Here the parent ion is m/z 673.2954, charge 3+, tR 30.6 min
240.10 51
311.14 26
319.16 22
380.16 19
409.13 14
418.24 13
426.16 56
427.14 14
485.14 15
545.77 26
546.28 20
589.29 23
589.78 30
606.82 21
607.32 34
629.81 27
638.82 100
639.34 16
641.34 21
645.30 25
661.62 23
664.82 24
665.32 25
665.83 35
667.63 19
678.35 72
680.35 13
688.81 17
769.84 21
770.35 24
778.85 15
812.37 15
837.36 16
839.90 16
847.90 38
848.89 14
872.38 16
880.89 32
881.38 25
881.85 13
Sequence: EQADYC(+47.98)VSHMKPYVDGK (confidence 0.35); anything else (confidence 0.65)
Precursor neutral mass: 2016.864 Da
Ion assignments: b2-H2O (240.10), b3-H2O (311.14), y3 (319.16), y4 (418.24), b4-H2O (426.16), b4-NH3 (427.14), precursor-NH3^3+ (667.63), y6 (678.35), y13-H2O^2+ (778.85), y15-NH3^2+ (872.38), y15^2+ (880.89)

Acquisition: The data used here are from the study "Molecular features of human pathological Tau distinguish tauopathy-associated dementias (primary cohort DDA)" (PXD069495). The analysed material came from Homo sapiens. Proteolytic enzyme: trypsin. MS instrument: timsTOF Pro.